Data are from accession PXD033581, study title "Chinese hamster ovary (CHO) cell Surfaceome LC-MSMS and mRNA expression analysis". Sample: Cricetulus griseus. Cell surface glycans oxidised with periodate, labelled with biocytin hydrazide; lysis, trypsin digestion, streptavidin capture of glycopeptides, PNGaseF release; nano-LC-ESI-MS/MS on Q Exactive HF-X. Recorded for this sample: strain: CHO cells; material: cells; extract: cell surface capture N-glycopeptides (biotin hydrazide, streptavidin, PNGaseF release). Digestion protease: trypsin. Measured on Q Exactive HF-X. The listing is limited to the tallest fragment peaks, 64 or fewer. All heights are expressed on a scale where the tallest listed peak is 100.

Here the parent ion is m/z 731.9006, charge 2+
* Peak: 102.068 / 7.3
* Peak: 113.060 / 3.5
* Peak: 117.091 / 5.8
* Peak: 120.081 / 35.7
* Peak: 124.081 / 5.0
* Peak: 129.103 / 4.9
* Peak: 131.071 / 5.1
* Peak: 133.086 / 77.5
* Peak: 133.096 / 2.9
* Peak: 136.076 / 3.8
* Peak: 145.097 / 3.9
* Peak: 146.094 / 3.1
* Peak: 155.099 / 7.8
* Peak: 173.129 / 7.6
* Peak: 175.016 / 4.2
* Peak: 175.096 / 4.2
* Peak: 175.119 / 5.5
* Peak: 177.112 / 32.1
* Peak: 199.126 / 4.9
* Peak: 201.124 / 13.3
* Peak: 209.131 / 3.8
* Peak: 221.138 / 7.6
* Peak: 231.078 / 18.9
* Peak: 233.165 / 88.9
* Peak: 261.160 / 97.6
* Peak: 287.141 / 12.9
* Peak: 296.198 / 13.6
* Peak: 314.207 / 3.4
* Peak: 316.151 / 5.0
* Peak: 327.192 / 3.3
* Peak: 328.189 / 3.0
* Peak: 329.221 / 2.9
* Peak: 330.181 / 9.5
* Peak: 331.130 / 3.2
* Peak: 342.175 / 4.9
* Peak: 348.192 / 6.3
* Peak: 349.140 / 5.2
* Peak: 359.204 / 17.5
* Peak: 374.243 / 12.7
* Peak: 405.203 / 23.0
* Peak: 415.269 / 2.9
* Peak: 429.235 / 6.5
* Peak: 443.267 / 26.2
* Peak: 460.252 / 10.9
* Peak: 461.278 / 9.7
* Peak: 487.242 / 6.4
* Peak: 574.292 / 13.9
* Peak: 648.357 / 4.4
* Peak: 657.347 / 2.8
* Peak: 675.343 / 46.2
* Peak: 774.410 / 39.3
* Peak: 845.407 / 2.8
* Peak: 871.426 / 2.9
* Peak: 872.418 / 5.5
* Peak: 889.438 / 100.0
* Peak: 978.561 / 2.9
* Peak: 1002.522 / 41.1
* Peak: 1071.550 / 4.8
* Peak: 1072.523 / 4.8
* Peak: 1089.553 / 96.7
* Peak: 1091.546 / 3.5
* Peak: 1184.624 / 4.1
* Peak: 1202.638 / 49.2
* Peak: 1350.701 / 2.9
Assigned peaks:
y1+ +R: 175.119
y3+ +PS: 359.204
y4+ +T: 460.252
y5+ +N: 574.292
y6+ +T: 675.343
y7+ +V: 774.410
y8+ +N(deam): 889.438
y9+ +I: 1002.522
y10+ +S: 1089.553
y11+ +L: 1202.638
b2+ +LF: 261.160
b3+ +L: 374.243
b4+ +S: 461.278
y3-NH3+: 342.175
y8-H2O+: 871.426
y8-NH3+: 872.418
y10-H2O+: 1071.550
y10-NH3+: 1072.523
b4-H2O+: 443.267
b11-NH3+: 1184.624
a2+: 233.165
internal LS-CO: 173.129
internal LS: 201.124
internal LSI-H2O: 296.198
internal LSI: 314.207
internal SIN(deam): 316.151
internal IN(deam)V: 328.189
internal FLS-H2O: 330.181
internal FLS: 348.192
internal LSIN(deam): 429.235
imm(F): 120.081
Potential peptides:
  LFLSIN(deam)VTNTPSR, 99%
Modified residues: deamidation on N6
Error: +2.7 ppm
Backbone bonds with an ion: 10 of 12
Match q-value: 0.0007
Source protein: Integrin alpha-3 (ITGA3, P17852)
Measured neutral mass: 1461.787 Da
Order not fixed by the main ion series: L1-F2, P11-S12